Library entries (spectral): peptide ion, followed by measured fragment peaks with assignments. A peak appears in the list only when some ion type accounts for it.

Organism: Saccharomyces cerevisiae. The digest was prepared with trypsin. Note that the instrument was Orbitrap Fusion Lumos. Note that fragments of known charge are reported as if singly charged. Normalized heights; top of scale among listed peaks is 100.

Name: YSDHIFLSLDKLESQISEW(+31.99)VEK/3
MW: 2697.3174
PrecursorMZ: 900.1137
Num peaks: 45
215.139 11 int(LE-28)
216.098 12 int(SQ)
225.098 10 int(DH-28)
229.117 8 int(LD)
243.134 13 int(LE)
244.130 20 int(DK)
253.093 12 int(DH)
258.145 12 y2-18
276.156 18 y2
316.151 11 int(SLD)
375.225 11 y3
435.152 10 int(SEW(+31.99))
458.227 8 int(LESQ)
458.262 7 int(KLES)
475.195 53 a4
503.189 51 b4
534.219 9 int(SEW(+31.99)V)
588.279 33 a5
593.295 15 y4
616.274 68 b5
707.875 24 b12-18^2
722.337 10 y5
735.350 10 a6
754.389 13 y12^2
763.342 56 b6
809.369 78 y6
876.427 52 b7
894.444 18 precursor-17^3
911.961 9 y15^2
912.456 17 y15^2+i
922.453 53 y7
945.450 16 b8-18
963.457 32 b8
968.506 10 y16^2
1050.514 19 y8
1058.534 18 b9-18
1076.544 15 b9
1137.543 100 y9
1191.568 68 b10
1266.588 99 y10
1379.672 57 y11
1432.748 33 b12
1561.793 23 b13
2083.063 78 y17
2196.153 44 y18
Confidence: 0.90

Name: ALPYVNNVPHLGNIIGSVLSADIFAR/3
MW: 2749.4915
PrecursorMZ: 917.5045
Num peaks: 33
185.129 5 b2
207.124 3 int(PH-28)
229.093 3 int(NN)
233.129 26 int(PY-28)
235.119 10 int(PH)
261.124 28 int(PY)
282.182 4 b3
328.162 5 int(VNN)
332.198 4 int(IFA)
360.193 15 int(PYV)
506.310 23 y4
519.269 6 int(PHLGN)
588.279 4 int(PYVNN)
621.336 6 y5
632.351 5 int(PHLGNI)
687.349 20 int(PYVNNV)
692.374 12 y6
779.407 60 y7
871.469 4 b8
892.491 66 y8
931.513 4 y18-18^2
991.559 14 y9
1056.587 3 b21-18^2
1078.591 18 y10
1135.613 100 y11
1248.696 49 y12
1361.780 4 y13
1532.849 34 y15
1645.932 20 y16
1880.042 88 y18
2207.195 23 y21
2306.271 24 y22
2566.384 18 y24
Confidence: 0.99

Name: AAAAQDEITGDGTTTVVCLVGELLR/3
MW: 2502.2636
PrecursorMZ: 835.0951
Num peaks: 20
214.119 11 b3
285.156 9 b4
288.203 5 y2
401.288 8 y3
530.331 10 y4
587.352 59 y5
657.286 8 b7
686.420 33 y6
770.370 15 b8
799.504 21 y7
871.415 8 b9
902.513 79 y8
1001.582 100 y9
1043.464 5 b11
1100.649 22 y10
1201.699 18 y11
1284.570 6 b14-18
1302.747 9 y12
1385.621 20 b15-18
1484.692 13 b16-18
Confidence: 0.99